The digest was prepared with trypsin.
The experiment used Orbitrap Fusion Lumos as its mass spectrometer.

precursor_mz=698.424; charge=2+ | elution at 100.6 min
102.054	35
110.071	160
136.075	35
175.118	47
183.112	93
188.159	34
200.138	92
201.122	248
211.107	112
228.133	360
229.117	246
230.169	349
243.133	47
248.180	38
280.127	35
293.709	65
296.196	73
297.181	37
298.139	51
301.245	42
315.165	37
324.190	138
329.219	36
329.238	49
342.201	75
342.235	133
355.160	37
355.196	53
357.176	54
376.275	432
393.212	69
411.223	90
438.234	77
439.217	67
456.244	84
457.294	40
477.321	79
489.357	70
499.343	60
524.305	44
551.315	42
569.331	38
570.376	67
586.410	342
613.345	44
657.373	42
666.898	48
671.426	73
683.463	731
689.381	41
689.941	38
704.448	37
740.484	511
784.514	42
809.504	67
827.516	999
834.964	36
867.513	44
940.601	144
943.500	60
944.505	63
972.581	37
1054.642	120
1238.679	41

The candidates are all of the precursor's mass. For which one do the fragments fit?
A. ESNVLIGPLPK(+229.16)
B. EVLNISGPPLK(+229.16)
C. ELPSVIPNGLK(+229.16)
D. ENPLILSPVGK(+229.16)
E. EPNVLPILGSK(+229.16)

Best fit: B

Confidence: near certain
Assigned peaks:
a1: 102.054
int(LN-CO): 200.138
a2: 201.122
b2-H2O: 211.107
int(LN): 228.133
b2: 229.117
whole tag: 230.169
int(NIS): 315.165
b3-H2O: 324.190
b3: 342.201
int(ISGP): 355.196
y1: 376.275
b4-H2O: 438.234
b4-NH3: 439.217
b4: 456.244
y2: 489.357
b5-H2O: 551.315
b5: 569.331
y3: 586.410
y4: 683.463
y5: 740.484
y6-H2O: 809.504
y6: 827.516
y7: 940.601
y8: 1054.642